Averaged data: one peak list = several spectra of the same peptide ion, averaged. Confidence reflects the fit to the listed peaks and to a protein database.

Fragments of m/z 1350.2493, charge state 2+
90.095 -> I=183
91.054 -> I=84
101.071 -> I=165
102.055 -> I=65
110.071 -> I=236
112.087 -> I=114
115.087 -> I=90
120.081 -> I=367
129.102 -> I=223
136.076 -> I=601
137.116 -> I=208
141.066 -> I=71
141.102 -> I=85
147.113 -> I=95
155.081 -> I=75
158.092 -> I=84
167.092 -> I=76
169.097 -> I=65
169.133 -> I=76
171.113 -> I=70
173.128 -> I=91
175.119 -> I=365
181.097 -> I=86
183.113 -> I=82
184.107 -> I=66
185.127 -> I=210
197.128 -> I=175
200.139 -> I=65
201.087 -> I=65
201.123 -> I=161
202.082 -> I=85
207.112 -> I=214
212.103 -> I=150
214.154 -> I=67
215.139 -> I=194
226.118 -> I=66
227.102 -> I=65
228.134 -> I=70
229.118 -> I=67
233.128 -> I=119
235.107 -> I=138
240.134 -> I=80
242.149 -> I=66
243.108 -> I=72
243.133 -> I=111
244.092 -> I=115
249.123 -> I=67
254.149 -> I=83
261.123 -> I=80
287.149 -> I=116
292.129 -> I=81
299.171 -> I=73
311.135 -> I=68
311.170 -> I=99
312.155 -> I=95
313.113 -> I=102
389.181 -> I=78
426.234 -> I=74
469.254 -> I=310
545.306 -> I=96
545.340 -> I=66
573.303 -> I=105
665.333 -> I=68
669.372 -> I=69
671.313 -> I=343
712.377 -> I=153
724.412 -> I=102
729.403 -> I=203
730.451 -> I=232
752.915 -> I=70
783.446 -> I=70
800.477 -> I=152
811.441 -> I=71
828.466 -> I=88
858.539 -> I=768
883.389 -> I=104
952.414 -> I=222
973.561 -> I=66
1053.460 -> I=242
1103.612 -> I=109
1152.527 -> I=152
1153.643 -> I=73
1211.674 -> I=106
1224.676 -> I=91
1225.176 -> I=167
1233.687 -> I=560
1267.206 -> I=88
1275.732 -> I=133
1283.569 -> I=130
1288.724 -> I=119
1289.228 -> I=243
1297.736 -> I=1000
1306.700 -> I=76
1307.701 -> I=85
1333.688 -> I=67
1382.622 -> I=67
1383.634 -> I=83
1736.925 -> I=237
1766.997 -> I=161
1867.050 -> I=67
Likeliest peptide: LTGM[Carbamidomethyl]AFRVPTPNVSVVDLTVRLEK
How sure: 45%
Alternative assignments: [Carbamidomethyl]-LTGMAFRVPTPNVSVVDLTVRLEK 40%
Too few site-determining ions to place the modification firmly.
Annotation, assuming the first: 858.539 is y7+, 120.081 is imm(F), 129.102 is y1-H2O+, 215.139 is b2+, 197.128 is b2-H2O+, 1766.997 is y16+, 712.377 is b13-H2O++, 112.087 is imm(R-NH3), 147.113 is y1+, 254.149 is b3-H2O+, 545.340 is y4+, 973.561 is y8+, 102.055 is imm(E)

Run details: Organism(s): Escherichia coli. MS/MS fragmentation: HCD.